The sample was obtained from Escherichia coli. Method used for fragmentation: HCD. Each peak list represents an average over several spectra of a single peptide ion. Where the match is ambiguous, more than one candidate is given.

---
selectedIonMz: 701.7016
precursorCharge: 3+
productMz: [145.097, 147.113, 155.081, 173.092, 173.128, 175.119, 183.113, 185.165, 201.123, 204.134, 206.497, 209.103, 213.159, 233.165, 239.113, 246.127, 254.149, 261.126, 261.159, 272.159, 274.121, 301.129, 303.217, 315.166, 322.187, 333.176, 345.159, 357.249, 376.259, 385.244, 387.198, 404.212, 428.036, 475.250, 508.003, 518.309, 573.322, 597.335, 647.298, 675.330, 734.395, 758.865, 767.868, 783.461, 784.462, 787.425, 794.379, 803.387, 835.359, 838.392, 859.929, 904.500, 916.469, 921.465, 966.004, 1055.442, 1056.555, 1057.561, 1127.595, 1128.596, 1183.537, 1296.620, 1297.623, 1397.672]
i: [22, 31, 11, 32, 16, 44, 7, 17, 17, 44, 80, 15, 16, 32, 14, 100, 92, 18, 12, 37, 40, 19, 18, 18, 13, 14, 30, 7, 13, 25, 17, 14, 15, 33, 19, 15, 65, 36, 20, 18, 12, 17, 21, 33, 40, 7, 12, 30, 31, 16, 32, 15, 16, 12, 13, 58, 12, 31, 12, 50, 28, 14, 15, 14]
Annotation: {"y1 +K": 147.113, "y2 +G": 204.134, "y3 +E": 333.176, "y4 +A": 404.212, "y5 +A": 475.250, "y7 +GD": 647.298, "y9 +GM": 835.359, "y11 +GY": 1055.442, "y12 +K": 1183.537, "y13 +I": 1296.620, "y14 +T": 1397.672, "y15(2+) +H": 767.868, "y16(2+) +A": 803.387, "y17(2+) +L": 859.929, "y18(2+) +I": 916.469, "y19(2+) +V": 966.004, "b2 +AT": 173.092, "b3 +V": 272.159, "b4 +I": 385.244, "y3-H2O": 315.166, "y15-H2O(2+)": 758.865, "y16-H2O(2+)": 794.379, "b2-H2O": 155.081, "b3-H2O": 254.149, "a2": 145.097, "a4": 357.249, "internal TV-CO": 173.128, "internal TV-H2O": 183.113, "internal VI-CO": 185.165, "internal TV": 201.123, "internal AH": 209.103, "internal VI": 213.159, "internal HT": 239.113, "internal LAH": 322.187, "y13+i": 1297.623}
Sequence: ATVILAHTIKGYGMGDAAEGK (99%)
PTMs: none
Theoretical neutral mass: 2102.0830 Da
Backbone bonds with an ion: 16 of 20
Organism: Escherichia coli
Order not fixed by the main ion series: A1-T2, G11-Y12, G13-M14, G15-D16